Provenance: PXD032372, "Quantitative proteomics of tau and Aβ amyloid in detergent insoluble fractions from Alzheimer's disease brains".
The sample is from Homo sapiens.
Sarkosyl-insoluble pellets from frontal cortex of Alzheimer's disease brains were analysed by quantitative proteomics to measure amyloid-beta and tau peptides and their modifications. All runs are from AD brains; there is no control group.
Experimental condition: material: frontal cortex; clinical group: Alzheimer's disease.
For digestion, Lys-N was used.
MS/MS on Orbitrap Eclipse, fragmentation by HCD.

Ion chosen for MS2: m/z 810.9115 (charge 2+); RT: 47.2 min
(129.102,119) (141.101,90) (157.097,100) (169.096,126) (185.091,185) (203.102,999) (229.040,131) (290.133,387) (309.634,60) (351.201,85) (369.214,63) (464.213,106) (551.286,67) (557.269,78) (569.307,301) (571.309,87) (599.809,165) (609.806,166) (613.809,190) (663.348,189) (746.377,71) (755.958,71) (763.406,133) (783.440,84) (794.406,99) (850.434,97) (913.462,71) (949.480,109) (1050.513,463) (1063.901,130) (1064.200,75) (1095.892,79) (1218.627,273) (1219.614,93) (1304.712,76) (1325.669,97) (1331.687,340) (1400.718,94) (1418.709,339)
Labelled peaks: y2+ 203.10 | y3+ 290.13 | y6+ 571.31 | b7+ 569.31 | b11+ 949.48 | b12+ 1050.51 | b14+ 1218.63 | b14++ 609.81 | b15+ 1331.69 | b16+ 1418.71 | y2-H2O+ 185.09 | b7-H2O+ 551.29 | b16-H2O+ 1400.72 | int PA-CO 141.10 | int PA 169.10 | int PAIS 369.21
Match: KAGGSPAPGPETPAISPS, probability 90%
Modified residues: none
Chemical formula: C70H113N19O25
Protein: Deoxyuridine 5'-triphosphate nucleotidohydrolase, mitochondrial (DUT, P33316)
Species: Homo sapiens
Order not shown by the fragments: K1-A7, P8-E11, P13-A14, P17-S18